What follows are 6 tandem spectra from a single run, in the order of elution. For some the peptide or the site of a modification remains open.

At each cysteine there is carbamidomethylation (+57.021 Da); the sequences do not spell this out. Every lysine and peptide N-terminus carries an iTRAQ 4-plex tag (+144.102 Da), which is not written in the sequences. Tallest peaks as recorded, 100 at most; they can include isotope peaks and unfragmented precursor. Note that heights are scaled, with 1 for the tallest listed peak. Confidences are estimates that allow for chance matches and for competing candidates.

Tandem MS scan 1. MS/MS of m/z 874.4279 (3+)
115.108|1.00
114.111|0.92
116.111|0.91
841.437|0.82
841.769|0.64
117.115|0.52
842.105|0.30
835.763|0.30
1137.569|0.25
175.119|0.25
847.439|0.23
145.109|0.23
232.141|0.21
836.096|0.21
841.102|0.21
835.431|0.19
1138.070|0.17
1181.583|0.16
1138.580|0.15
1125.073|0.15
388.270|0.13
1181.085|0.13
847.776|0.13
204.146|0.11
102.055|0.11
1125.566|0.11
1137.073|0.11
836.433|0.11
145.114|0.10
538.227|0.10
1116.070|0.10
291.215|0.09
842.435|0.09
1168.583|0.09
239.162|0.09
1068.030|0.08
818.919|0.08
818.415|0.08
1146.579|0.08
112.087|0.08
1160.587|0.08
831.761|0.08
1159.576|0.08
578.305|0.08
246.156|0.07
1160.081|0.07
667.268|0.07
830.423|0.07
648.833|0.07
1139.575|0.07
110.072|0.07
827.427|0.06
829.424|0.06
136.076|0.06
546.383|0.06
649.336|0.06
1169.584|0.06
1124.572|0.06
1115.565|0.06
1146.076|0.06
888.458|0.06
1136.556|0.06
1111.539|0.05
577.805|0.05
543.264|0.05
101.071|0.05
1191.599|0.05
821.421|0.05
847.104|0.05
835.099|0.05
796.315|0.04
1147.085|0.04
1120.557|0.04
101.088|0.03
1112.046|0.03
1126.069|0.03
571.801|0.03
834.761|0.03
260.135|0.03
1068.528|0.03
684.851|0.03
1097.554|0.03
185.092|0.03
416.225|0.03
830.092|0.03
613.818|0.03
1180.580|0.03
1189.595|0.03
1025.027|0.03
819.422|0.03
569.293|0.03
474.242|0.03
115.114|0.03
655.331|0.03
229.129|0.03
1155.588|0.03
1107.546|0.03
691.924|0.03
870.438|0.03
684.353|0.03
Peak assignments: {"175.119": "y1", "246.156": "y2", "474.242": "y4", "232.141": "b1", "416.225": "b3", "1097.554": "b8", "648.833": "b10++", "684.353": "b11++", "229.129": "y2-NH3", "543.264": "y5-H3PO4", "577.805": "y11-H3PO4++", "818.415": "b14-NH3++", "204.146": "a1", "841.102": "precursor-H3PO4+++", "655.331": "PSWQR internal", "101.071": "imm Q", "112.087": "imm R-NH3", "145.109": "cleaved tag", "114.111": "tag reporter", "115.108": "tag reporter", "115.114": "tag reporter", "116.111": "tag reporter", "117.115": "tag reporter", "578.305": "y11-H3PO4++ isotope", "649.336": "b10++ isotope", "684.851": "b11++ isotope", "818.919": "b14-NH3++ isotope", "819.422": "b14-NH3++ 2nd isotope", "841.437": "precursor-H3PO4+++ isotope", "841.769": "precursor-H3PO4+++ 2nd isotope", "842.105": "precursor-H3PO4+++ 3rd isotope"}
Shortlist:
#1 SPSWQRPNQAAPSTGRIS[+79.9663]NNAR as its M+2 isotope [probable]
Elemental formula: C103[13C]3H172N38[15N]O37P | Explained intensity: 56% | Source protein: PDZ and LIM domain protein 5 (Pdlim5, Q8CI51) | Stretches of unproven order: P2-S3, W4-N8, Q9-A10, P12-S18

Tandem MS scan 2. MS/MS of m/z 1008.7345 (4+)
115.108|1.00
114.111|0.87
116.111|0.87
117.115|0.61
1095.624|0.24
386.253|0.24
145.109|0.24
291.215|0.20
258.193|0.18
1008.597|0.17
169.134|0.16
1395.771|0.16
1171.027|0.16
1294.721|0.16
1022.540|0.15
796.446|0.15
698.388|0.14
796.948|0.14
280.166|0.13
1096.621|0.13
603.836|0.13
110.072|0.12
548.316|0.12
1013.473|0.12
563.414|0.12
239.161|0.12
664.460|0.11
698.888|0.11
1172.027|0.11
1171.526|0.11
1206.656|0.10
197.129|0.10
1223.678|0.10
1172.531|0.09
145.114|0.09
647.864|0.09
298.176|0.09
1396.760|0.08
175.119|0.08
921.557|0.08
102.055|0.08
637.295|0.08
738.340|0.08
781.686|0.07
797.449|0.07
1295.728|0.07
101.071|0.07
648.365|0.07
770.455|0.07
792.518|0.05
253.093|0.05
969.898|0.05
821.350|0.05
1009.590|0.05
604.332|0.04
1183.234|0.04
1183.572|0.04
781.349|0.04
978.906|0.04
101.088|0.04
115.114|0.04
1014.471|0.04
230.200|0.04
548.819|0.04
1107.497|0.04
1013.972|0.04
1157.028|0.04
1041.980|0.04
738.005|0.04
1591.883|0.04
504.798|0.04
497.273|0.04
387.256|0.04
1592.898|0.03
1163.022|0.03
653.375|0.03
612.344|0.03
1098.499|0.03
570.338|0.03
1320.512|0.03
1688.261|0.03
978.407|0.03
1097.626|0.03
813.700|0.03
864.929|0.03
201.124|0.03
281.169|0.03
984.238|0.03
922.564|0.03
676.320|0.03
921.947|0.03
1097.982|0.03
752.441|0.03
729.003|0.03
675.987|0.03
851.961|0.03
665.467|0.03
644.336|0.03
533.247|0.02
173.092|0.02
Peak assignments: {"291.215": "y1", "563.414": "y2", "664.460": "y3", "792.518": "y4", "921.557": "y5", "504.798": "y6++", "1095.624": "y7", "548.316": "y7++", "1223.678": "y8", "612.344": "y8++", "1294.721": "y9", "647.864": "y9++", "1395.771": "y10", "698.388": "y10++", "1591.883": "y12", "796.446": "y12++", "258.193": "b1", "386.253": "b2", "570.338": "b4", "770.455": "b6", "1022.540": "b8", "1206.656": "y8-NH3", "603.836": "y8-NH3++", "851.961": "y13-H2O++", "653.375": "b5-H2O", "752.441": "b6-H2O", "1013.473": "b17-H3PO4++", "1041.980": "b18-H3PO4++", "1171.027": "b20-H3PO4++", "230.200": "a1", "169.134": "PV-CO internal", "173.092": "TA internal", "197.129": "PV internal", "201.124": "TV internal", "253.093": "HD internal", "280.166": "PVT-H2O internal", "298.176": "PVT internal", "497.273": "PVTAQ internal", "637.295": "PSTVHD internal", "101.071": "imm Q", "102.055": "imm E", "110.072": "imm H", "145.109": "cleaved tag", "114.111": "tag reporter", "115.108": "tag reporter", "115.114": "tag reporter", "116.111": "tag reporter", "117.115": "tag reporter", "281.169": "PVT-H2O internal isotope", "387.256": "b2 isotope", "548.819": "y7++ isotope", "604.332": "y8-NH3++ isotope", "648.365": "y9++ isotope", "665.467": "y3 isotope", "698.888": "y10++ isotope", "796.948": "y12++ isotope", "797.449": "y12++ 2nd isotope", "922.564": "y5 isotope", "1013.972": "b17-H3PO4++ isotope", "1014.471": "b17-H3PO4++ 2nd isotope", "1096.621": "y7 isotope", "1097.626": "y7 2nd isotope", "1171.526": "b20-H3PO4++ isotope", "1172.027": "b20-H3PO4++ 2nd isotope", "1172.531": "b20-H3PO4++ 3rd isotope", "1295.728": "y9 isotope", "1592.898": "y12 isotope"}
Shortlist:
#1 LQPSTVHDYRQEEGGS[+79.9663]DGEEPVTAQSSEQTKK as its M+2 isotope [secure]
Elemental formula: C157[13C]9H266N46[15N]3O65P | Explained intensity: 85% | Source protein: Dystonin (Dst, Q91ZU6) | Stretches of unproven order: P3-S4, T5-V6, H7-D8, Y9-E20, P21-V22

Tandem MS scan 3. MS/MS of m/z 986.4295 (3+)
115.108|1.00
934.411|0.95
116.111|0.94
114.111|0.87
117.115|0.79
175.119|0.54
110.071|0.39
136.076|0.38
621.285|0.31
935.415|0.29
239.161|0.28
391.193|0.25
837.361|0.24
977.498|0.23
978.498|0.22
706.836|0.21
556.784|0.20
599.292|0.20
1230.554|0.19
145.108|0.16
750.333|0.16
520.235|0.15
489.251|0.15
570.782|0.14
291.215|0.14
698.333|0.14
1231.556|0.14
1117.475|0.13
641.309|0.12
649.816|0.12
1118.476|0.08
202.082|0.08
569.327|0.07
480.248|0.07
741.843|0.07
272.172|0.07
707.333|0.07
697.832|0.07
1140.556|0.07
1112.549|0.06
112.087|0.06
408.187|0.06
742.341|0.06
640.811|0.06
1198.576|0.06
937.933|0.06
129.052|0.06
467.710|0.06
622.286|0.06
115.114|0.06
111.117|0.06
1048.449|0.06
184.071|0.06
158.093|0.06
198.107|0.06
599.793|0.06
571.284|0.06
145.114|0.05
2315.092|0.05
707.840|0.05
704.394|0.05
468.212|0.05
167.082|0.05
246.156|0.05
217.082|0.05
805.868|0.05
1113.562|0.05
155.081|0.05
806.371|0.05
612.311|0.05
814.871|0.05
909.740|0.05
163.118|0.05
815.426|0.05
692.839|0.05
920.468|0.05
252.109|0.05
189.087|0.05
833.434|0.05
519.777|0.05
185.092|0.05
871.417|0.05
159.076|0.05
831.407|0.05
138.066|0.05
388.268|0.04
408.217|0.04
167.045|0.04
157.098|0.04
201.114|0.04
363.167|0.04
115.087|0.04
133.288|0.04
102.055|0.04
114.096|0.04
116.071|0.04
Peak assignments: {"175.119": "y1", "391.193": "y3", "520.235": "y4", "621.285": "y5", "750.333": "y6", "837.361": "y7", "934.411": "y8", "467.710": "y8++", "1048.449": "y9", "569.327": "b4", "833.434": "b6", "920.468": "b7", "977.498": "b8", "489.251": "b8++", "1140.556": "b9", "570.782": "b9++", "599.292": "b10++", "649.816": "b11++", "706.836": "b12++", "814.871": "b14++", "871.417": "b15++", "158.093": "y1-NH3", "252.109": "y4-NH3++", "1117.475": "y10-H3PO4", "1230.554": "y11-H3PO4", "815.426": "b6-H2O", "408.217": "b6-H2O++", "480.248": "b8-H2O++", "640.811": "b11-H2O++", "641.309": "b11-NH3++", "697.832": "b12-H2O++", "698.333": "b12-NH3++", "741.843": "b13-NH3++", "805.868": "b14-H2O++", "155.081": "GP internal", "157.098": "PS-CO internal", "159.076": "GT internal", "167.082": "PS-H2O internal", "184.071": "NS-H2O internal", "185.092": "PS internal", "189.087": "TS internal", "202.082": "NS internal", "217.082": "SE internal", "102.055": "imm E", "112.087": "imm R-NH3", "136.076": "imm Y", "145.108": "cleaved tag", "114.111": "tag reporter", "115.108": "tag reporter", "115.114": "tag reporter", "116.111": "tag reporter", "117.115": "tag reporter", "468.212": "y8++ isotope", "571.284": "b9++ isotope", "599.793": "b10++ isotope", "622.286": "y5 isotope", "707.333": "b12++ isotope", "707.840": "b12++ 2nd isotope", "742.341": "b13-NH3++ isotope", "806.371": "b14-H2O++ isotope", "935.415": "y8 isotope", "978.498": "b8 isotope", "1118.476": "y10-H3PO4 isotope", "1231.556": "y11-H3PO4 isotope"}
Shortlist:
#1 RGPNYTSGYGTNSELS[+79.9663]NPSETESER as its M+1 isotope [secure]
Elemental formula: C115[13C]3H183N35[15N]O51P | Explained intensity: 82% | Source protein: RNA-binding protein FXR1 (Fxr1, Q61584) | Stretches of unproven order: R1-N4, Y5-T6, S13-E14, S23-E24

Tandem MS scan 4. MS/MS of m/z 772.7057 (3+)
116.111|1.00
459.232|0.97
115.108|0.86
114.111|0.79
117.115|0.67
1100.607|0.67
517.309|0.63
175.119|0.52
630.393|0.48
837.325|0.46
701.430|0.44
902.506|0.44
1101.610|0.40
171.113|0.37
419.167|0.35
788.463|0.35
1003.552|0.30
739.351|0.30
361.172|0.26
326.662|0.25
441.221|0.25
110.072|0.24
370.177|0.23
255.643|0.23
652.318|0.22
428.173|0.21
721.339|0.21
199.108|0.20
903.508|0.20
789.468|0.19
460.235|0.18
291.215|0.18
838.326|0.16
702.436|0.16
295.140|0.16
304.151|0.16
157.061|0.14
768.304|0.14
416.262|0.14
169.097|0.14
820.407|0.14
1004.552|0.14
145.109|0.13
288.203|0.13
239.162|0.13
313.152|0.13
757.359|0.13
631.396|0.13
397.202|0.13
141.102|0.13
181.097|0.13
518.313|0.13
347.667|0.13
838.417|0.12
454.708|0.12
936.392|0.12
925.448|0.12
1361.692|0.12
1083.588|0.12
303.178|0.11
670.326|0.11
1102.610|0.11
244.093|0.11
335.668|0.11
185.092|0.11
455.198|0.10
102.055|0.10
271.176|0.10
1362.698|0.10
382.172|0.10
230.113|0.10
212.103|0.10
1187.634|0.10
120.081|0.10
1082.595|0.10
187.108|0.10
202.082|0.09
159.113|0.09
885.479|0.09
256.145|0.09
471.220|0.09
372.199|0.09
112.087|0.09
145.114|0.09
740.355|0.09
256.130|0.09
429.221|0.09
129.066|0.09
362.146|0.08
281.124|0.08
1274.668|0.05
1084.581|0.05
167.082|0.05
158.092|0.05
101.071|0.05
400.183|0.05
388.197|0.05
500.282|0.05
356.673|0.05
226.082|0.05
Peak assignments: {"175.119": "y1", "288.203": "y2", "416.262": "y3", "517.309": "y4", "630.393": "y5", "701.430": "y6", "788.463": "y7", "902.506": "y8", "1003.552": "y9", "1100.607": "y10", "1187.634": "y11", "1274.668": "y12", "1361.692": "y13", "303.178": "b2", "768.304": "b6", "158.092": "y1-NH3", "271.176": "y2-NH3", "500.282": "y4-NH3", "885.479": "y8-NH3", "1082.595": "y10-H2O", "1083.588": "y10-NH3", "372.199": "b3-H3PO4", "459.232": "b4-H3PO4", "670.326": "b6-H3PO4", "757.359": "b7-H3PO4", "837.325": "b7-H2O", "936.392": "b8-H2O", "159.113": "SV-CO internal", "167.082": "SP-H2O internal", "169.097": "SV-H2O internal", "171.113": "PT-CO internal", "181.097": "PT-H2O internal", "185.092": "SP internal", "187.108": "SV internal", "199.108": "PT internal", "202.082": "NS internal", "212.103": "PN internal", "230.113": "TQ internal", "295.140": "PTN-H2O internal", "313.152": "PTN internal", "361.172": "SVSS internal", "400.183": "SPTN internal", "471.220": "PTNSA internal", "101.071": "imm Q", "112.087": "imm R-NH3", "145.109": "cleaved tag", "114.111": "tag reporter", "115.108": "tag reporter", "116.111": "tag reporter", "117.115": "tag reporter", "460.235": "b4-H3PO4 isotope", "518.313": "y4 isotope", "631.396": "y5 isotope", "702.436": "y6 isotope", "789.468": "y7 isotope", "838.326": "b7-H2O isotope", "903.508": "y8 isotope", "1004.552": "y9 isotope", "1101.610": "y10 isotope", "1102.610": "y10 2nd isotope", "1362.698": "y13 isotope"}
Shortlist:
#1 TGS[+79.9663]SPNSVSSSPTNSAITQLR as its M+1 isotope [uncertain]
#2 TGSS[+79.9663]PNSVSSSPTNSAITQLR as its M+1 isotope [uncertain]
Same sequence; the site is what is uncertain.
Source protein: Zinc finger E-box-binding homeobox 2 (Zeb2, Q9R0G7)

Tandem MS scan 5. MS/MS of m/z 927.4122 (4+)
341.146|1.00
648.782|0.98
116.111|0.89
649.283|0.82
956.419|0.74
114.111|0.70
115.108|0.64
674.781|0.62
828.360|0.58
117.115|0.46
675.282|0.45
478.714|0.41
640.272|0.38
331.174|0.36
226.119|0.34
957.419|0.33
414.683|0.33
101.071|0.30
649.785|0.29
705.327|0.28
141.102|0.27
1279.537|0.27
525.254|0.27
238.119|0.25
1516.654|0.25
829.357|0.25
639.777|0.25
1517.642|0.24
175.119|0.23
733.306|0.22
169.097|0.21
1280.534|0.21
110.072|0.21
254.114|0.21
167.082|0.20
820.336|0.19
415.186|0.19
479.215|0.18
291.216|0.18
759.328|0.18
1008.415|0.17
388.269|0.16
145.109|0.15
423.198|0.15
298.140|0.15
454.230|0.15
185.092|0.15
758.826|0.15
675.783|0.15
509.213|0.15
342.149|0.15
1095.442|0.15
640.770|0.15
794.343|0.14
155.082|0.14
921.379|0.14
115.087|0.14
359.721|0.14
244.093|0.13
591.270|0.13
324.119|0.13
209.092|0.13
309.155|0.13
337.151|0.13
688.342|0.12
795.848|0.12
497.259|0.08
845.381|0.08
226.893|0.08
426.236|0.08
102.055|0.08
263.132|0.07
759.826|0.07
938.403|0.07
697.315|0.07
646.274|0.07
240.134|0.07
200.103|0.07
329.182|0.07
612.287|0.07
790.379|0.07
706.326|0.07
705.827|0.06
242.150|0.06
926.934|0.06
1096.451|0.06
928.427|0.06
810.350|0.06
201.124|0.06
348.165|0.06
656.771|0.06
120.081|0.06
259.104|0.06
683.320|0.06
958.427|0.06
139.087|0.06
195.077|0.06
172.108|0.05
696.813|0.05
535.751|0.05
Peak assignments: {"175.119": "y1", "509.213": "y4", "646.274": "y5", "733.306": "y6", "820.336": "y7", "921.379": "y8", "1008.415": "y9", "1095.442": "y10", "1279.537": "y12", "640.272": "y12++", "331.174": "b2", "525.254": "b4", "263.132": "b4++", "674.781": "y13-H2O++", "1516.654": "y15-H2O", "758.826": "y15-H2O++", "759.328": "y15-NH3++", "794.343": "y16-H2O++", "348.165": "b6-H3PO4++", "810.350": "b7-H3PO4", "938.403": "b8-H3PO4", "639.777": "b11-H3PO4++", "497.259": "a4", "240.134": "APA internal", "259.104": "GNS internal", "329.182": "SLQ internal", "341.146": "DQP internal", "454.230": "PQDL internal", "101.071": "imm Q", "110.072": "imm H", "145.109": "cleaved tag", "114.111": "tag reporter", "115.108": "tag reporter", "116.111": "tag reporter", "117.115": "tag reporter", "342.149": "DQP internal isotope", "640.770": "y12++ isotope", "675.282": "y13-H2O++ isotope", "675.783": "y13-H2O++ 2nd isotope", "759.826": "y15-NH3++ isotope", "1096.451": "y10 isotope", "1280.534": "y12 isotope"}
Shortlist:
#1 AN[+0.9840]GHS[+79.9663]TDQPQDLLGNSLQAPASPSSSTSSHCSSR [probable]
Elemental formula: C142[13C]3H233N47[15N]O62PS | Explained intensity: 49% | Source protein: PALM2-AKAP2 fusion protein (Pakap, O54931) | Stretches of unproven order: A1-N2, G3-H4, S5-S22, P23-S24, C31-S33

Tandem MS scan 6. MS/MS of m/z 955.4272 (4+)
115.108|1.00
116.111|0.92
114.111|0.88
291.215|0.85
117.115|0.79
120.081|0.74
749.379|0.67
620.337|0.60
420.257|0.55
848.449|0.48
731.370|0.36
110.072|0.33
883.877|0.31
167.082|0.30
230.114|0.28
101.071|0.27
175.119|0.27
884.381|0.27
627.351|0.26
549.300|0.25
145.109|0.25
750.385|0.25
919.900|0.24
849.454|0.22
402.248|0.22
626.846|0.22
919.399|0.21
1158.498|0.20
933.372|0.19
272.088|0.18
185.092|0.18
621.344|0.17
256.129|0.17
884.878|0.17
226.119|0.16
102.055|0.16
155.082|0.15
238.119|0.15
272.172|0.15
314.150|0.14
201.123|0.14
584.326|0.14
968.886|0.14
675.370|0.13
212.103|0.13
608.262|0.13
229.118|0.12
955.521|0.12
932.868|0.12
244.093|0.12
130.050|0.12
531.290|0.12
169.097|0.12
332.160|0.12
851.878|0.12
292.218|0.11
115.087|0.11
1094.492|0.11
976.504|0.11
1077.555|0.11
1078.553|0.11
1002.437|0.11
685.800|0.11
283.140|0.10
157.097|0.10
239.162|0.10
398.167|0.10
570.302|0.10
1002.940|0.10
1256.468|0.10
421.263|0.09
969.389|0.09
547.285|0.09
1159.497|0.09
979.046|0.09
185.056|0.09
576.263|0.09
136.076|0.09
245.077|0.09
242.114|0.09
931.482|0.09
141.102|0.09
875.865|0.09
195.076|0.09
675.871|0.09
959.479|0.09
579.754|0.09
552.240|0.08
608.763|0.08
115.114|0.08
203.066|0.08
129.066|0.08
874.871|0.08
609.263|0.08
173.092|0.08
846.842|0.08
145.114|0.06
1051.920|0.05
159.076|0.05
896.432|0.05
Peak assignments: {"291.215": "y1", "420.257": "y2", "549.300": "y3", "620.337": "y4", "749.379": "y5", "848.449": "y6", "976.504": "y7", "1077.555": "y8", "584.326": "b4", "1256.468": "b10", "846.842": "b15++", "932.868": "b17++", "402.248": "y2-H2O", "531.290": "y3-H2O", "731.370": "y5-H2O", "959.479": "y7-NH3", "896.432": "b8-H3PO4", "1158.498": "b10-H3PO4", "579.754": "b10-H3PO4++", "608.262": "b11-H3PO4++", "883.877": "b17-H3PO4++", "919.399": "b18-H3PO4++", "1051.920": "b20-NH3++", "141.102": "AP-CO internal", "155.082": "GP internal", "157.097": "PS-CO internal", "159.076": "SA internal", "167.082": "PS-H2O internal", "169.097": "AP internal", "173.092": "AT internal", "185.056": "SD-H2O internal", "185.092": "PS internal", "201.123": "LS internal", "203.066": "SD internal", "212.103": "GPG internal", "226.119": "PQ internal", "229.118": "VE internal", "230.114": "TQ internal", "238.119": "APS-H2O internal", "244.093": "GEG internal", "256.129": "APS internal", "283.140": "GPQ internal", "314.150": "PSF-H2O internal", "332.160": "PSF internal", "398.167": "PQGD internal", "552.240": "PGPQGD internal", "101.071": "imm Q", "102.055": "imm E", "120.081": "imm F", "145.109": "cleaved tag", "114.111": "tag reporter", "115.108": "tag reporter", "115.114": "tag reporter", "116.111": "tag reporter", "117.115": "tag reporter", "292.218": "y1 isotope", "421.263": "y2 isotope", "608.763": "b11-H3PO4++ isotope", "609.263": "b11-H3PO4++ 2nd isotope", "621.344": "y4 isotope", "750.385": "y5 isotope", "849.454": "y6 isotope", "884.381": "b17-H3PO4++ isotope", "884.878": "b17-H3PO4++ 2nd isotope", "919.900": "b18-H3PO4++ isotope", "933.372": "b17++ isotope", "1078.553": "y8 isotope", "1159.497": "b10-H3PO4 isotope"}
Shortlist:
#1 RGPEGEGS[+79.9663]M[+15.9949]DGPGPQGDAPSFLSDSATQVEAEEK as its M+2 isotope [secure]
Elemental formula: C149[13C]6H243N42[15N]2O64PS | Explained intensity: 80% | Source protein: Ubiquitin carboxyl-terminal hydrolase 19 (Usp19, Q3UJD6) | Stretches of unproven order: R1-E4, G5-D10, G11-Q15, G16-D17, A18-A26

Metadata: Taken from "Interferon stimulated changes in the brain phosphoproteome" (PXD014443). The biological material was derived from Mus musculus. Recorded for this sample: material: primary astrocytes; extract: singly phosphorylated peptides; fraction: 2. Proteins were subjected to digestion with trypsin. Source instrument: Q Exactive.